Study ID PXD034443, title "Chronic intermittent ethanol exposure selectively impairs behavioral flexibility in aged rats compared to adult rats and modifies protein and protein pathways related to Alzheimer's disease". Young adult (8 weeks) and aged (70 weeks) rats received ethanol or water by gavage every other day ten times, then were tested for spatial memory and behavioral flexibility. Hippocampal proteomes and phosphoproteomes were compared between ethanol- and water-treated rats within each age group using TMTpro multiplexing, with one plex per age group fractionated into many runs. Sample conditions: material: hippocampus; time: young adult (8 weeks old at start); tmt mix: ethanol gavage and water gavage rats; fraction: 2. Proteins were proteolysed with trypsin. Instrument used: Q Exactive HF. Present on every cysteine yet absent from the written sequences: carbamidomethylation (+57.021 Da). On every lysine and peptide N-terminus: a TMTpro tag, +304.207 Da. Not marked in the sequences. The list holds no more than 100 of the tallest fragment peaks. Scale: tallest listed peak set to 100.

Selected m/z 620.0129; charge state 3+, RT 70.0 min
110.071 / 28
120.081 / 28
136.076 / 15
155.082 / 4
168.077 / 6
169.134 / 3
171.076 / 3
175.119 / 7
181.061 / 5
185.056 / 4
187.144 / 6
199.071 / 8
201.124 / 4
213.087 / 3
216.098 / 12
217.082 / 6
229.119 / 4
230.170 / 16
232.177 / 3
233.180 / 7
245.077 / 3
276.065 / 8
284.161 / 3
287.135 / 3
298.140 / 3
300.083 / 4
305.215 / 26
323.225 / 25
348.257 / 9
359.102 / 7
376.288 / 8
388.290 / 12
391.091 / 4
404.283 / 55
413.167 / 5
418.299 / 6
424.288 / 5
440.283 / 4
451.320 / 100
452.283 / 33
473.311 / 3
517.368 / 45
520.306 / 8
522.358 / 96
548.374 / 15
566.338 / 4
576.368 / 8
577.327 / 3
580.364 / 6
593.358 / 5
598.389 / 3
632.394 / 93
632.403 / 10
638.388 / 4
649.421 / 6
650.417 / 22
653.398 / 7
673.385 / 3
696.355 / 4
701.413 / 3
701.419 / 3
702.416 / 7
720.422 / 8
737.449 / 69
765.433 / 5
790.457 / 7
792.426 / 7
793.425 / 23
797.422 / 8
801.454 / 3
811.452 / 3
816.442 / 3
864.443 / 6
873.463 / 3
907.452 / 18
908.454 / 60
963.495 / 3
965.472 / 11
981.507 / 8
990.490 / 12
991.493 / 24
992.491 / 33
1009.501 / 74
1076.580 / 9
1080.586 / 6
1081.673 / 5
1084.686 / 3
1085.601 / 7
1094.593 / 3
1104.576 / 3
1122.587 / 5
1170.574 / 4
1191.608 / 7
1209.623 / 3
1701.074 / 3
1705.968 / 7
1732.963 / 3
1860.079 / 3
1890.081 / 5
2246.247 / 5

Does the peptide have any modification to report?
No modification to report.

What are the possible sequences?
  VLDCDTISQAK (confidence 0.99)

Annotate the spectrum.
[(451.320, "y1+"), (522.358, "y2+"), (650.417, "y3+"), (737.449, "y4+"), (404.283, "b1+"), (517.368, "b2+"), (632.394, "b3+"), (792.426, "b4+"), (907.452, "b5+"), (632.403, "y3-H2O+"), (720.422, "y4-NH3+"), (1209.623, "y8-NH3+"), (990.490, "b6-H2O+"), (376.288, "a1+"), (199.071, "internal DT-H2O"), (201.124, "internal IS"), (216.098, "internal SQ"), (217.082, "internal DT"), (229.119, "internal LD"), (276.065, "internal DC"), (287.135, "internal SQA"), (391.091, "internal DCD"), (305.215, "whole tag")]

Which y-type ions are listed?
y1, y2, y3 and y4.

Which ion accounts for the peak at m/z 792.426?
The peak at m/z 792.426 is assigned to b4+, which represents the first 4 residues (VLDC), charge 1+.